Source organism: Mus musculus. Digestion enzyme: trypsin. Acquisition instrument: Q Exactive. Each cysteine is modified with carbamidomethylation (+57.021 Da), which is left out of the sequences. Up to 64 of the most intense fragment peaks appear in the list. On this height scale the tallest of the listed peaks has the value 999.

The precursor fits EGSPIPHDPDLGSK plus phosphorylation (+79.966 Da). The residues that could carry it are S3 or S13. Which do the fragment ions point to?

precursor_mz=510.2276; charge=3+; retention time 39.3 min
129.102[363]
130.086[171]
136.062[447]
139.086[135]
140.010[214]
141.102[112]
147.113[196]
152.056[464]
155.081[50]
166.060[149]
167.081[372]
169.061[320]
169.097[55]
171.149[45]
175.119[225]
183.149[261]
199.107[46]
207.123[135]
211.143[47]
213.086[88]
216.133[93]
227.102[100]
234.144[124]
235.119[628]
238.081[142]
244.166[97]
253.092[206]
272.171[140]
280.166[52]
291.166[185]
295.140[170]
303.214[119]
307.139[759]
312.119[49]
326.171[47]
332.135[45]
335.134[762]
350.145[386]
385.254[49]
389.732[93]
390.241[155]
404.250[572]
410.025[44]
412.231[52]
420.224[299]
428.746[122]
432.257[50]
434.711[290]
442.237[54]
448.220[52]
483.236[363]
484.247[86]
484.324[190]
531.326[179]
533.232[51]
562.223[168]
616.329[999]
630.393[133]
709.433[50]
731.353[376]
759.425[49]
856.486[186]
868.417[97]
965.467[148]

Localization to S3 is in line with y4 at 404.250, y6 at 616.329 and y7 at 731.353; localization to S13 is not. With the modification at S3, the peptide reads EGS(ph)PIPHDPDLGSK.

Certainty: near certain, 99%
Ion assignments: 129.102 y1-H2O | 130.086 y1-NH3 | 147.113 y1 | 169.061 b2-H2O | 216.133 y2-H2O | 234.144 y2 | 291.166 y3 | 326.171 internal PDL | 350.145 internal PHD | 404.250 y4 | 434.711 y8++ | 483.236 y9++ | 562.223 internal PHDPD | 616.329 y6 | 731.353 y7 | 868.417 y8 | 965.467 y9